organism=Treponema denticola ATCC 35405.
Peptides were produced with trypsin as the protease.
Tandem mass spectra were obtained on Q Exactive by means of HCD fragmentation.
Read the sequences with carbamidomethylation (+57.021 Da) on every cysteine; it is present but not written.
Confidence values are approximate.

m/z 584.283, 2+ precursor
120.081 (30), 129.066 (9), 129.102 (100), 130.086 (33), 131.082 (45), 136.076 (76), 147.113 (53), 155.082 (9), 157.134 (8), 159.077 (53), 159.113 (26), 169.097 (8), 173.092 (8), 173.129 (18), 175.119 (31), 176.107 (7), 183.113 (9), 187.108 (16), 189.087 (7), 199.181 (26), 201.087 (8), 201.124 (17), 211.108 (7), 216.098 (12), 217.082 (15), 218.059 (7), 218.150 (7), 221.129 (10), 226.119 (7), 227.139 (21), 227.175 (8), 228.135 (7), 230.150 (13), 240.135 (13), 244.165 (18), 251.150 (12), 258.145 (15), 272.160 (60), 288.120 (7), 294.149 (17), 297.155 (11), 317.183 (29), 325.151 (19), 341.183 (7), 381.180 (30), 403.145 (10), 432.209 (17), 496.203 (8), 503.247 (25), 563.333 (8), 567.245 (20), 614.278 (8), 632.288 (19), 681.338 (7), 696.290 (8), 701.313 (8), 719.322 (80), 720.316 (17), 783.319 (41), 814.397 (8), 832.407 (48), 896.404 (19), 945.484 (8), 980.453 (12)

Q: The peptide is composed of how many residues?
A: Length: 11 residues.

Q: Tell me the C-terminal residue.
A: Lysine [K].

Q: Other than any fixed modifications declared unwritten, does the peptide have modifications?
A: Yes. Mods: oxidation on M10.

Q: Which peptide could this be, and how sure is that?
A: SAILSEADSM[Oxidation]K, probability 99%

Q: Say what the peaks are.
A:
ion	m/z
y1-H2O	129.102
y1-NH3	130.086
a2	131.082
y1	147.113
b2	159.077
y2-CH4SO	230.150
a3	244.165
b3	272.160
int SEA	288.120
y2	294.149
y3-CH4SO	317.183
y3	381.180
int SEAD	403.145
y4-CH4SO	432.209
y4	496.203
y5-CH4SO	503.247
y5	567.245
y6-CH4SO	632.288
y6	696.290
y7-CH4SO	719.322
y7	783.319
y8-CH4SO	832.407
y8	896.404
y9-CH4SO	945.484

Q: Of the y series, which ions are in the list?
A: y1, y2, y3, y4, y5, y6, y7 and y8.

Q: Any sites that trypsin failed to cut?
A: Zero missed sites.

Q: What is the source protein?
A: Large ribosomal subunit protein bL35 (rpmI, Q73KR2), residues 47 to 57.

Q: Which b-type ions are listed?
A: b2 and b3.